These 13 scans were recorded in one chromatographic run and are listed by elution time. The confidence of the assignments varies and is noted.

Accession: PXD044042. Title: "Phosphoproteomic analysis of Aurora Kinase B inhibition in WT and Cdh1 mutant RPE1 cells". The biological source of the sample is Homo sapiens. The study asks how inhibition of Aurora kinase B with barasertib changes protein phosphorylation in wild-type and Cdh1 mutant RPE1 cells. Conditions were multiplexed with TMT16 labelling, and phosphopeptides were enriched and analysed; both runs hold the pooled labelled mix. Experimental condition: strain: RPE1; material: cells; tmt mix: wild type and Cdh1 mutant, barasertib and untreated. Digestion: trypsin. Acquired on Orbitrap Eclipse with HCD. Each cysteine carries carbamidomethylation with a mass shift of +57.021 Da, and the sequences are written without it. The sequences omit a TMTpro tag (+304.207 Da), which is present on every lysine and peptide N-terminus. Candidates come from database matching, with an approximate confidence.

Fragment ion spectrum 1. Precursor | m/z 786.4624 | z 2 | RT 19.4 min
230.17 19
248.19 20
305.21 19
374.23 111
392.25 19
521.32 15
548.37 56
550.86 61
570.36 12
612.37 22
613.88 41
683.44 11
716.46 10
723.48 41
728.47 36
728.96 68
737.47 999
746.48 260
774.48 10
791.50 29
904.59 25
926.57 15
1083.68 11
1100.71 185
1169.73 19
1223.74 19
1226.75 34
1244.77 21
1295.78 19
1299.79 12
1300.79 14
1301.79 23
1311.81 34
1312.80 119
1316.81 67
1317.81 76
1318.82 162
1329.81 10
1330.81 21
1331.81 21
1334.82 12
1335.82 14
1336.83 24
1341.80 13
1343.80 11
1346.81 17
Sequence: S[Phospho]PVKTVPR 90%
Annotation: {"305.21": "cleaved tag", "550.86": "y7(2+)", "570.36": "b3-H3PO4", "737.47": "prec-H3PO4(2+)", "904.59": "y5", "1083.68": "y7-NH3", "1100.71": "y7"}

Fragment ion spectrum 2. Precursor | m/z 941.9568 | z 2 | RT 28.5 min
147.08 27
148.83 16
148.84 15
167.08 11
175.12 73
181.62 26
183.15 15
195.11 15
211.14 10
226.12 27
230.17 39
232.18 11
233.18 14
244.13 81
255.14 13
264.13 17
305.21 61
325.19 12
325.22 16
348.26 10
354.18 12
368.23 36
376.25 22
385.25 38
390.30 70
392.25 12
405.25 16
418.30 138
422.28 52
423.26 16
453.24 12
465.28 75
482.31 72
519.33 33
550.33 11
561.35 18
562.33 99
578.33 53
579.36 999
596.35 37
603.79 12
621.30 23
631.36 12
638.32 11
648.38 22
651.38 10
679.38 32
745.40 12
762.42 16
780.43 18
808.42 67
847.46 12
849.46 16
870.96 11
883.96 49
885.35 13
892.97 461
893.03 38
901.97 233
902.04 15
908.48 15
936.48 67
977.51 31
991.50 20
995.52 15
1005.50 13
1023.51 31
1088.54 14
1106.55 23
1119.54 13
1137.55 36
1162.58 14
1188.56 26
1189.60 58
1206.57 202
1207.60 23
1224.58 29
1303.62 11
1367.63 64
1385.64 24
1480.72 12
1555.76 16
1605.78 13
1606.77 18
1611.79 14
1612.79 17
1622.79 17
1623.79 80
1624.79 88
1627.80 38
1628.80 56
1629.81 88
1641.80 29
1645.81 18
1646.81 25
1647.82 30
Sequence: ICTEQSNS[Phospho]PPPIR 99%
Annotation: {"175.12": "y1", "183.15": "int. PI-CO", "195.11": "int. PP", "211.14": "int. PI", "305.21": "cleaved tag", "368.23": "y3-NH3", "385.25": "y3", "390.30": "a1", "405.25": "int. PPPI", "418.30": "b1", "465.28": "y4-NH3", "482.31": "y4", "550.33": "a2", "562.33": "y5-NH3", "578.33": "b2", "579.36": "y5", "648.38": "y6-H3PO4", "651.38": "a3", "679.38": "b3", "762.42": "y7-H3PO4", "780.43": "a4", "808.42": "b4", "849.46": "y8-H3PO4", "892.97": "prec-H3PO4(2+)", "908.48": "a5", "936.48": "b5", "977.51": "y9-H3PO4", "1005.50": "b6-H2O", "1023.51": "b6", "1106.55": "y10-H3PO4", "1119.54": "b7-H2O", "1137.55": "b7", "1206.57": "b8-H3PO4", "1207.60": "y11-H3PO4", "1303.62": "b9-H3PO4", "1367.63": "y12-H3PO4"}

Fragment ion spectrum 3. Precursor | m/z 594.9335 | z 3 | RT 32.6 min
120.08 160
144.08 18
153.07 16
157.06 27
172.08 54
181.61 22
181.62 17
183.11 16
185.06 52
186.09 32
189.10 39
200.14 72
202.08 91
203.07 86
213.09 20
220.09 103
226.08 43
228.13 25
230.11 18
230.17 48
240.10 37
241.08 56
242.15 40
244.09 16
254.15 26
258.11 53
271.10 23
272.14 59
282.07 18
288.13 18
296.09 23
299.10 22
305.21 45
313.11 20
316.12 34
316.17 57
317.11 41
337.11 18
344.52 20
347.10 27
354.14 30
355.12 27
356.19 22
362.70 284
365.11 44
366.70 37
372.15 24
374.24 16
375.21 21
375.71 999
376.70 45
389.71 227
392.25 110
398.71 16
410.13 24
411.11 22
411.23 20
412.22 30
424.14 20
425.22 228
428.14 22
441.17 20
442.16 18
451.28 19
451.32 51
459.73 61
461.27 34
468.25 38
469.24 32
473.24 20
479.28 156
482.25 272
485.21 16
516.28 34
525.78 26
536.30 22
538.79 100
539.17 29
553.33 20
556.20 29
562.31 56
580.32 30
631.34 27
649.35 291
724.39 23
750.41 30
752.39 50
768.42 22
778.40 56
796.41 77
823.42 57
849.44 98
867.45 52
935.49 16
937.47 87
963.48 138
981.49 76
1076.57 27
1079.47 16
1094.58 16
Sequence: SSTS[Phospho]FANIQENSN 95%
Annotation: {"120.08": "immonium F", "202.08": "y2-H2O", "203.07": "y2-NH3", "220.09": "y2", "305.21": "cleaved tag", "316.12": "y3-H2O", "317.11": "y3-NH3", "354.14": "int. QEN-H2O", "356.19": "int. NIQ", "372.15": "int. QEN", "392.25": "b1", "451.28": "a2", "461.27": "b2-H2O", "479.28": "b2", "562.31": "b3-H2O", "580.32": "b3", "649.35": "b4-H3PO4", "796.41": "b5-H3PO4", "867.45": "b6-H3PO4", "981.49": "b7-H3PO4", "1079.47": "b7", "1094.58": "b8-H3PO4"}

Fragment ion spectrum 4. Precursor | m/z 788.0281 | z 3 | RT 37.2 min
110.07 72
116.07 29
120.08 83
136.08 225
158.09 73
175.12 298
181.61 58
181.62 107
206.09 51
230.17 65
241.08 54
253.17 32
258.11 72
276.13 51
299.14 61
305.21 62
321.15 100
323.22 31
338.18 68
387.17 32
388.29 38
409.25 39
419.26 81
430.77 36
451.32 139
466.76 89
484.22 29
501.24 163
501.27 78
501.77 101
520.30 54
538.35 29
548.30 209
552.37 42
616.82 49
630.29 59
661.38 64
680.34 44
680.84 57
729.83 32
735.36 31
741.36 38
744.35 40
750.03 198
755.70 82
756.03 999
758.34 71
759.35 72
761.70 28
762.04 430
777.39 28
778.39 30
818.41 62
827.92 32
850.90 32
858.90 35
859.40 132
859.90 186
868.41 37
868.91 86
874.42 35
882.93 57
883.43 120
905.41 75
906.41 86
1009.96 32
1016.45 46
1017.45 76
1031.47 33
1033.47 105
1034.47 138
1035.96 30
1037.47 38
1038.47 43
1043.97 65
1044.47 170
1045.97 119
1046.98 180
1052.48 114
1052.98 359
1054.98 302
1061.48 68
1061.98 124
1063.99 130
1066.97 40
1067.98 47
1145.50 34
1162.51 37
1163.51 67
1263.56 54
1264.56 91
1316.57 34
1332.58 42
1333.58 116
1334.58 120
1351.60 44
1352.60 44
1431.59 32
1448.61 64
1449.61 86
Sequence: NELRDS[Phospho]TEQFQEYYR 99%
Annotation: {"120.08": "immonium F", "136.08": "immonium Y", "158.09": "y1-NH3", "175.12": "y1", "305.21": "cleaved tag", "321.15": "y2-NH3", "338.18": "y2", "409.25": "b4(2+)", "419.26": "b1", "466.76": "b5(2+)", "484.22": "y3-NH3", "501.24": "y3", "501.27": "b6-H3PO4(2+)", "520.30": "a2", "548.30": "b2", "630.29": "y4", "661.38": "b3", "680.34": "b9-H3PO4(2+)", "680.84": "b9-H3PO4(2+) M+1", "758.34": "y5", "858.90": "y13-H3PO4(2+)", "905.41": "y6", "906.41": "y6 M+1", "1016.45": "y7-NH3", "1033.47": "y7", "1162.51": "y8", "1263.56": "y9", "1332.58": "y10-H3PO4"}

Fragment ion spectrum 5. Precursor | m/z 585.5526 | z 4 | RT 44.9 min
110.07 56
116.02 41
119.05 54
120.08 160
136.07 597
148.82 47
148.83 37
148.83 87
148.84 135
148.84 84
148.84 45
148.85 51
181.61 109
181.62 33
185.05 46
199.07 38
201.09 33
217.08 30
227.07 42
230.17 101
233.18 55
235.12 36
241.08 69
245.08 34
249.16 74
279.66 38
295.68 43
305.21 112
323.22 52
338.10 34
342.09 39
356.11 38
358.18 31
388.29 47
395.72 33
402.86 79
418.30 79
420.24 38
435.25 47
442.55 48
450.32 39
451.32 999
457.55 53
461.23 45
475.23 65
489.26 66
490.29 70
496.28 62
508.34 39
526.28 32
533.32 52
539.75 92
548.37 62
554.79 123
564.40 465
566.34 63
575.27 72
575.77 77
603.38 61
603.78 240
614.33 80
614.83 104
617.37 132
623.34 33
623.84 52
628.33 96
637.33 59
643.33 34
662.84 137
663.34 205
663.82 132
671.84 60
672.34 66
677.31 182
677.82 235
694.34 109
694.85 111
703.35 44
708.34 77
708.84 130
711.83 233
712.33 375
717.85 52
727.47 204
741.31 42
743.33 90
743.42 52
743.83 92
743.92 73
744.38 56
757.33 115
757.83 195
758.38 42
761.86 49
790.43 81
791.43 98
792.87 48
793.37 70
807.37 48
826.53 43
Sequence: SRS[Phospho]PHEAGFCVYLK 75% / S[Phospho]RSPHEAGFCVYLK 20%
The peaks do not settle the modification site.
Annotation, assuming the first: {"110.07": "immonium H", "120.08": "immonium F", "136.07": "immonium Y", "305.21": "cleaved tag", "358.18": "b3(2+)", "402.86": "b8(3+)", "451.32": "y1", "475.23": "b5(2+)", "526.28": "b7-H3PO4(2+)", "539.75": "b6(2+)", "554.79": "b8-H3PO4(2+)", "564.40": "y2", "575.27": "b7(2+)", "575.77": "b7(2+) M+1", "603.78": "b8(2+)", "617.37": "b3-H3PO4", "628.33": "b9-H3PO4(2+)", "677.31": "b9(2+)", "677.82": "b9(2+) M+1", "708.34": "b10-H3PO4(2+)", "708.84": "b10-H3PO4(2+) M+1", "727.47": "y3", "757.33": "b10(2+)", "757.83": "b10(2+) M+1", "826.53": "y4"}

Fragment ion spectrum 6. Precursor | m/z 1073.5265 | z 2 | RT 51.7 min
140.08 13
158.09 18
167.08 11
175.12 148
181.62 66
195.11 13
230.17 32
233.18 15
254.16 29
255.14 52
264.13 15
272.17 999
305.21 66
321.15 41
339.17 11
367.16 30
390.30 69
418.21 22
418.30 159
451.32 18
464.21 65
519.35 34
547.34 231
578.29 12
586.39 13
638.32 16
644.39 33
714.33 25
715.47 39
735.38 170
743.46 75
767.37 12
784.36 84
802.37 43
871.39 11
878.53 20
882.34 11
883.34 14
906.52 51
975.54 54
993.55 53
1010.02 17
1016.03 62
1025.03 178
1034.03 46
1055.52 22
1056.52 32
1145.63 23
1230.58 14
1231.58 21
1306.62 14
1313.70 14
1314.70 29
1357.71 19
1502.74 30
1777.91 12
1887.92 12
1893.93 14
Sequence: LEPVYSPPGS[Phospho]PPPGDPR 98%
Annotation: {"158.09": "y1-NH3", "175.12": "y1", "195.11": "int. PP", "254.16": "y2-H2O", "255.14": "y2-NH3", "272.17": "y2", "305.21": "cleaved tag", "339.17": "int. SPPG", "367.16": "int. PPGD", "390.30": "a1", "418.30": "b1", "464.21": "int. PPPGD", "519.35": "a2", "547.34": "b2", "638.32": "y6", "644.39": "b3", "715.47": "a4", "735.38": "y7", "743.46": "b4", "878.53": "a5", "906.52": "b5", "975.54": "b6-H2O", "993.55": "b6", "1055.52": "y11-H3PO4", "1313.70": "b10-H3PO4"}

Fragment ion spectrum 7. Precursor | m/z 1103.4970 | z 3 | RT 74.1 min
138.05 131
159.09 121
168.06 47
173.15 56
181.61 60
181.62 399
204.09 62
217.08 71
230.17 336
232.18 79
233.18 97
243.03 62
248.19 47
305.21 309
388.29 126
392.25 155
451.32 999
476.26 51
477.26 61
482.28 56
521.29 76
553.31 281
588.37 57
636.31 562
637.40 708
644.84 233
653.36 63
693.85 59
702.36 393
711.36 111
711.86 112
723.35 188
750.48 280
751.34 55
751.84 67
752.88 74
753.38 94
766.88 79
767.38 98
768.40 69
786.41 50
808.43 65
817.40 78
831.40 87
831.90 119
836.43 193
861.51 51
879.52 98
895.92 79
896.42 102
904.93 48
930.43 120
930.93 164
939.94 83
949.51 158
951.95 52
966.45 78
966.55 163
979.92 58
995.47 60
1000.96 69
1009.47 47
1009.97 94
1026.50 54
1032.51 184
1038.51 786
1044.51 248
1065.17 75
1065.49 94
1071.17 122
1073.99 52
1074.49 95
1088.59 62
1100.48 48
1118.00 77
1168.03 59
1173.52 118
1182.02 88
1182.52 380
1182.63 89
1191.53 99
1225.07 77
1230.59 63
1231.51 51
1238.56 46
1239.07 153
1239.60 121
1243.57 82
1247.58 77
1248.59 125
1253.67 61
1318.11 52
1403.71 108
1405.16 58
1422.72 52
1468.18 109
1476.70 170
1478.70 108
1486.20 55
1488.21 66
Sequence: SEDSLLRNS[Phospho]DEEES[Phospho]ASESELWK 98%
Annotation: {"159.09": "immonium W", "305.21": "cleaved tag", "392.25": "b1", "451.32": "y1", "521.29": "b2", "553.31": "b7(2+)", "636.31": "b3", "637.40": "y2", "644.84": "b9-H3PO4(2+)", "702.36": "b10-H3PO4(2+)", "723.35": "b4", "750.48": "y3", "751.34": "b10(2+)", "751.84": "b10(2+) M+1", "766.88": "b11-H3PO4(2+)", "767.38": "b11-H3PO4(2+) M+1", "808.43": "a5", "831.40": "b12-H3PO4(2+)", "831.90": "b12-H3PO4(2+) M+1", "836.43": "b5", "861.51": "y4-H2O", "879.52": "y4", "895.92": "b13-H3PO4(2+)", "896.42": "b13-H3PO4(2+) M+1", "949.51": "b6", "966.55": "y5", "1088.59": "b7-NH3", "1182.63": "y7", "1253.67": "y8", "1403.71": "b10-H3PO4"}

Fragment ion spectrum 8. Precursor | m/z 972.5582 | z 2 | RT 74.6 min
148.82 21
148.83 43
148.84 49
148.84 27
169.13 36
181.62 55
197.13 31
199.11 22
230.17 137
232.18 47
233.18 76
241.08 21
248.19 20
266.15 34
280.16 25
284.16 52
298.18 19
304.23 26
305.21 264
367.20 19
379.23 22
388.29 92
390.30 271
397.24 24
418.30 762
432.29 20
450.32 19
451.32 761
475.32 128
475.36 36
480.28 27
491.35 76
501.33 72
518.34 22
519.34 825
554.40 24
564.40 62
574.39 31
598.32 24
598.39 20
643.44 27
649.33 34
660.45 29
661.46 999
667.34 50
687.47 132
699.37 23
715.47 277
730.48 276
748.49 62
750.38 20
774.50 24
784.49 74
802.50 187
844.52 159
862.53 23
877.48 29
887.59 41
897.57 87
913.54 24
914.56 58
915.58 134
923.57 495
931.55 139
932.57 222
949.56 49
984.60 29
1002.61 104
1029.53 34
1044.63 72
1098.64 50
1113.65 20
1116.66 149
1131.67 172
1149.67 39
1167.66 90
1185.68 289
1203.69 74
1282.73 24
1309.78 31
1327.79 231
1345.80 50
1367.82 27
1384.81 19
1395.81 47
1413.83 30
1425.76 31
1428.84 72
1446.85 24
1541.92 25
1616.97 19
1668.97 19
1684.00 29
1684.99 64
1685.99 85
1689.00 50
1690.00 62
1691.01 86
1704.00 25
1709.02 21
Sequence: LTPVSLSNS[Phospho]PIK 98%
Annotation: {"169.13": "int. PV-CO", "197.13": "int. PV", "199.11": "int. TP", "266.15": "int. PVS-H2O", "280.16": "int. TPV-H2O", "284.16": "int. PVS", "298.18": "int. TPV", "305.21": "cleaved tag", "390.30": "a1", "397.24": "int. PVSL", "418.30": "b1", "451.32": "y1", "491.35": "a2", "501.33": "b2-H2O", "519.34": "b2", "564.40": "y2", "598.32": "int. PVSLSN", "598.39": "b3-H2O", "643.44": "y3-H2O", "661.46": "y3", "687.47": "a4", "715.47": "b4", "730.48": "y4-H3PO4", "774.50": "a5", "784.49": "b5-H2O", "802.50": "b5", "844.52": "y5-H3PO4", "887.59": "a6", "897.57": "b6-H2O", "915.58": "b6", "923.57": "prec-H3PO4(2+)", "931.55": "y6-H3PO4", "984.60": "b7-H2O", "1002.61": "b7", "1029.53": "y6", "1044.63": "y7-H3PO4", "1098.64": "b8-H2O", "1116.66": "b8", "1131.67": "y8-H3PO4", "1185.68": "b9-H3PO4", "1282.73": "b10-H3PO4", "1327.79": "y10-H3PO4", "1395.81": "b11-H3PO4", "1425.76": "y10", "1428.84": "y11-H3PO4"}

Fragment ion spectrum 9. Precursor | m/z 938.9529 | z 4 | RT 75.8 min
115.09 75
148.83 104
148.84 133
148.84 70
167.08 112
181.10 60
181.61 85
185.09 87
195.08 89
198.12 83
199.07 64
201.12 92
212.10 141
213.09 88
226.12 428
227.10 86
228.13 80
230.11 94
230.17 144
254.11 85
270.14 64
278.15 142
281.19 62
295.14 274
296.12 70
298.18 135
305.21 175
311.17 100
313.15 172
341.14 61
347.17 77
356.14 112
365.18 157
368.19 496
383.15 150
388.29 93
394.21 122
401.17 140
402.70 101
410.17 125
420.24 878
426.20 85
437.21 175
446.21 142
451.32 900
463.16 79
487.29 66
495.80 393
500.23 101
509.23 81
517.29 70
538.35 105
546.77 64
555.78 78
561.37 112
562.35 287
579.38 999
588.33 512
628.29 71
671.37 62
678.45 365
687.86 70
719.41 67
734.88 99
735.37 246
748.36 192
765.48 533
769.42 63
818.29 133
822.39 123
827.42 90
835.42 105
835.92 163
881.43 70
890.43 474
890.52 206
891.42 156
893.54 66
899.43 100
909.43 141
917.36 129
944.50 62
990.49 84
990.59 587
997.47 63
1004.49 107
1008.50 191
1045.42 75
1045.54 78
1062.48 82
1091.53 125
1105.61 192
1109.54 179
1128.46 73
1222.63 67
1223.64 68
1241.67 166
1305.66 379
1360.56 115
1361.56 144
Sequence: DPAM[Oxidation]SSVTLT[Phospho]PPTS[Phospho]PEEVQTVDPQSVQK 75% / DPAM[Oxidation]SSVTLT[Phospho]PPT[Phospho]SPEEVQTVDPQSVQK 10% / DPAM[Oxidation]SSVTLTPPT[Phospho]S[Phospho]PEEVQTVDPQSVQK 5%
The peaks do not settle the modification site.
Annotation, assuming the first: {"185.09": "int. DP-CO", "198.12": "int. PQ-CO", "201.12": "int. VT", "212.10": "int. QT-H2O", "213.09": "int. DP", "226.12": "int. PQ", "227.10": "int. PE", "228.13": "int. VQ", "230.11": "int. QT", "295.14": "int. PQS-H2O", "305.21": "cleaved tag", "313.15": "int. PQS", "341.14": "int. DPQ", "356.14": "int. PEE", "420.24": "b1", "451.32": "y1", "463.16": "int. PPTS[Phospho]", "487.29": "y6-NH3(2+)", "495.80": "y6(2+)", "517.29": "b2", "561.37": "y2-H2O", "562.35": "y2-NH3", "579.38": "y2", "588.33": "b3", "671.37": "b4-CH4SO", "678.45": "y3", "735.37": "b4", "765.48": "y4", "822.39": "b5", "891.42": "b6-H2O", "893.54": "y5", "909.43": "b6", "944.50": "y14(2+)", "990.49": "b7-H2O", "990.59": "y6", "1008.50": "b7", "1045.54": "b8-CH4SO", "1091.53": "b8-H2O", "1105.61": "y7", "1109.54": "b8", "1222.63": "b9", "1223.64": "b9 M+1", "1305.66": "b10-H3PO4"}

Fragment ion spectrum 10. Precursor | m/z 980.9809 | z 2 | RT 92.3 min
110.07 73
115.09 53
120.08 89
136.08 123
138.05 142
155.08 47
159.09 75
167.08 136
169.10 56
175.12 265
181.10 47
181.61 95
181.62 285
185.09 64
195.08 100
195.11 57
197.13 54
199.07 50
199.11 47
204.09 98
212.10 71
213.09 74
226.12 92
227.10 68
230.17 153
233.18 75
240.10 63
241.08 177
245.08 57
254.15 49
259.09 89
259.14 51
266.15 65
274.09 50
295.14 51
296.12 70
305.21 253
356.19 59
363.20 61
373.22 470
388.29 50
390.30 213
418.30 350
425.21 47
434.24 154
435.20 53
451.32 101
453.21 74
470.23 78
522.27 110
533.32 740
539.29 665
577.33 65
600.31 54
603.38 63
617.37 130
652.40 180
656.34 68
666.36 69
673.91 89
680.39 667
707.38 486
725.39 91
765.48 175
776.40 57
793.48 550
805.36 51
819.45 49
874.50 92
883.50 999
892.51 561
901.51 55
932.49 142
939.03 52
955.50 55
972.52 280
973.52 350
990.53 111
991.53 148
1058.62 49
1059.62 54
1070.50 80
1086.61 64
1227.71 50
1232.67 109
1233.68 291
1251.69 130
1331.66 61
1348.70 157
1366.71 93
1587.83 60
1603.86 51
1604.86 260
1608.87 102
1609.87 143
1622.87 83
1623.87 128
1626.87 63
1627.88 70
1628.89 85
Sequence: IDFIPVS[Phospho]PAPS[Phospho]PTR 99%
Annotation: {"120.08": "immonium F", "175.12": "y1", "259.14": "y2-NH3", "266.15": "int. PAP", "305.21": "cleaved tag", "356.19": "y3-NH3", "373.22": "y3", "390.30": "a1", "418.30": "b1", "533.32": "b2", "539.29": "y5-H3PO4", "652.40": "a3", "680.39": "b3", "707.38": "y7-H3PO4", "765.48": "a4", "793.48": "b4", "805.36": "y7", "1058.62": "b7-H3PO4", "1059.62": "b7-H3PO4 M+1", "1070.50": "y10-H3PO4"}

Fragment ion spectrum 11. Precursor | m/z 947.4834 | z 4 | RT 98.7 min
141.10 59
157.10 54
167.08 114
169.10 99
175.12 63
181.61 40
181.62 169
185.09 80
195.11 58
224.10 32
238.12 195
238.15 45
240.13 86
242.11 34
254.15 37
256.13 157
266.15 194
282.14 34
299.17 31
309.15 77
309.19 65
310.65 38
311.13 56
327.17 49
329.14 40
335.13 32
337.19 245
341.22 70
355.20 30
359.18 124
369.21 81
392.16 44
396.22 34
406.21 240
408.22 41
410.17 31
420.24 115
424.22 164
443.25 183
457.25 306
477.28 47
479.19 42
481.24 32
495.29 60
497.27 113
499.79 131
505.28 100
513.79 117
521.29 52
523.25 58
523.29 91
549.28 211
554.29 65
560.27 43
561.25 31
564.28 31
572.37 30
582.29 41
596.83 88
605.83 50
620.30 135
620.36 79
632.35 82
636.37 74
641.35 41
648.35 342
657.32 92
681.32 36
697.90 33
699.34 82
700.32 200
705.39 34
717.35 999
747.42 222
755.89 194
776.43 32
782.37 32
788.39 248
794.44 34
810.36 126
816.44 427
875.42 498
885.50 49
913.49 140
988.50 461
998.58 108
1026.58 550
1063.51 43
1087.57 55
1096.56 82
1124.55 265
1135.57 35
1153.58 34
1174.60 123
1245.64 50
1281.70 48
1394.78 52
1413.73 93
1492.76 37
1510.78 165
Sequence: DEVVS[Phospho]PLPSALQGPSGSLSAPPAASVISAPPSSSSR 99%
Annotation: {"141.10": "int. AP-CO", "157.10": "int. PS-CO", "167.08": "int. PS-H2O", "169.10": "int. AP", "175.12": "y1", "185.09": "int. PS", "195.11": "int. PP", "224.10": "int. GPS-H2O", "238.12": "int. PSA-H2O", "240.13": "int. PAA", "242.11": "int. GPS", "256.13": "int. PSA", "266.15": "int. APP", "282.14": "int. PPS", "299.17": "int. LQG", "310.65": "y6(2+)", "327.17": "int. PAAS", "329.14": "int. PSGS", "337.19": "int. APPA", "359.18": "y7(2+)", "369.21": "int. LPSA", "396.22": "int. LQGP", "420.24": "b1", "424.22": "int. PPAAS", "497.27": "int. PSALQ", "521.29": "a2", "523.25": "y5", "523.29": "int. PPAASV", "549.28": "b2", "554.29": "int. PSALQG", "620.30": "y6", "620.36": "a3", "648.35": "b3", "699.34": "y7-H2O", "700.32": "y7-NH3", "717.35": "y7", "747.42": "b4", "755.89": "y16(2+)", "788.39": "y8", "816.44": "b5-H3PO4", "875.42": "y9", "913.49": "b6-H3PO4", "988.50": "y10", "1026.58": "b7-H3PO4", "1087.57": "y11", "1096.56": "a7", "1124.55": "b7", "1174.60": "y12", "1245.64": "y13", "1281.70": "b10-H3PO4", "1394.78": "b11-H3PO4", "1413.73": "y15", "1492.76": "b11", "1510.78": "y16"}

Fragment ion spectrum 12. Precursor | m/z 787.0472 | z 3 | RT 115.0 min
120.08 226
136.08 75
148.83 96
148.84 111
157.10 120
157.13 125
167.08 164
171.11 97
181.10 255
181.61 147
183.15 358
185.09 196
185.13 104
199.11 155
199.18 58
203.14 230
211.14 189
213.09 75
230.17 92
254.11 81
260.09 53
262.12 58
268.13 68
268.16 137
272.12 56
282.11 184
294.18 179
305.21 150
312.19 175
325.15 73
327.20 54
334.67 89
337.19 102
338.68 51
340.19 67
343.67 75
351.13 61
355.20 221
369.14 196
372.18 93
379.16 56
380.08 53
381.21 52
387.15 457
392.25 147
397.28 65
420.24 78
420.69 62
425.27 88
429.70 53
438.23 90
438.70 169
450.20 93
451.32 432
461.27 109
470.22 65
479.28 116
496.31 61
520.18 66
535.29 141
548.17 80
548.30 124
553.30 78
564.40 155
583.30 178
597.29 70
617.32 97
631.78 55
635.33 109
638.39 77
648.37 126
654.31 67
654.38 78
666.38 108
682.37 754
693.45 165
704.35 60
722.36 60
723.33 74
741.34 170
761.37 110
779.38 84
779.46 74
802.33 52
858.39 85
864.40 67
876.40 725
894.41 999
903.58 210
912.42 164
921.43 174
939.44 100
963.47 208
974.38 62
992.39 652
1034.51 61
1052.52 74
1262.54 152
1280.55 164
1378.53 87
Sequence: SSS[Phospho]SSGDPSSDPLGSPTLLAL 50% / SSSS[Phospho]SGDPSSDPLGSPTLLAL 20% / SSSSS[Phospho]GDPSSDPLGSPTLLAL 20%
The peaks do not settle the modification site.
Annotation, assuming the first: {"185.13": "y2-H2O", "203.14": "y2", "254.11": "int. PSS-H2O", "260.09": "int. SGD", "268.16": "int. PLG", "272.12": "int. PSS", "294.18": "int. PTL-H2O", "305.21": "cleaved tag", "312.19": "int. PTL", "355.20": "int. PLGS", "387.15": "int. DPSS", "392.25": "b1", "425.27": "int. PTLL", "461.27": "b2-H2O", "479.28": "b2", "496.31": "int. PTLLA", "548.30": "b3-H3PO4", "553.30": "int. PLGSPT", "597.29": "int. PSSDPL", "635.33": "b4-H3PO4", "722.36": "b5-H3PO4", "779.38": "b6-H3PO4", "802.33": "b5-H2O", "894.41": "b7-H3PO4", "974.38": "b7-H2O", "992.39": "b7", "1280.55": "b11-H3PO4", "1378.53": "b11"}

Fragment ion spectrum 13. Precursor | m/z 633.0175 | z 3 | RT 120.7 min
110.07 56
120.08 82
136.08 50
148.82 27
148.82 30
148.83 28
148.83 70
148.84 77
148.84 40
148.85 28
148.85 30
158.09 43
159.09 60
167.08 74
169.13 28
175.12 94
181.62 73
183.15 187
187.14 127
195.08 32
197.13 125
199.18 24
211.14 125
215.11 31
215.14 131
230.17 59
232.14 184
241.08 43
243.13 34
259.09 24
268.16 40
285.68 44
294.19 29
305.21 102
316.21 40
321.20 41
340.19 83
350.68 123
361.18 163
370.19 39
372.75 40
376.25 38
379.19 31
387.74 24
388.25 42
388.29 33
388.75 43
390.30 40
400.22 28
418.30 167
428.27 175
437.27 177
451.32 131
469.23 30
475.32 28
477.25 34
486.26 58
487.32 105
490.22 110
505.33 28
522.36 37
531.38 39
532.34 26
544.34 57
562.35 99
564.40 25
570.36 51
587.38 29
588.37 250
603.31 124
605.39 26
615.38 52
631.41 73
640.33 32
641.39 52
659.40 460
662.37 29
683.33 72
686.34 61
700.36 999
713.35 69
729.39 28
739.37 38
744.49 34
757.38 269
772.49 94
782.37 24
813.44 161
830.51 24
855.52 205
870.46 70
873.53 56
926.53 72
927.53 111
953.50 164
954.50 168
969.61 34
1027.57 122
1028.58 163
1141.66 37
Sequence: LST[Phospho]AITLLPLEEGR 50% / LS[Phospho]TAITLLPLEEGR 50%
The peaks do not settle the modification site.
Annotation, assuming the first: {"158.09": "y1-NH3", "175.12": "y1", "183.15": "int. LP-CO", "187.14": "int. IT-CO", "197.13": "int. IT-H2O", "211.14": "int. LP", "215.11": "y2-NH3", "215.14": "int. IT", "232.14": "y2", "241.08": "int. EE-H2O", "243.13": "int. LE", "259.09": "int. EE", "305.21": "cleaved tag", "340.19": "int. PLE", "350.68": "y6(2+)", "361.18": "y3", "390.30": "a1", "418.30": "b1", "469.23": "int. PLEE", "487.32": "b2-H2O", "490.22": "y4", "505.33": "b2", "588.37": "b3-H3PO4", "603.31": "y5", "659.40": "b4-H3PO4", "683.33": "y6-NH3", "686.34": "b3", "700.36": "y6", "729.39": "a4", "739.37": "b4-H2O", "757.38": "b4", "772.49": "b5-H3PO4", "813.44": "y7", "870.46": "b5", "873.53": "b6-H3PO4", "926.53": "y8", "953.50": "b6-H2O", "954.50": "b6-H2O M+1", "1027.57": "y9"}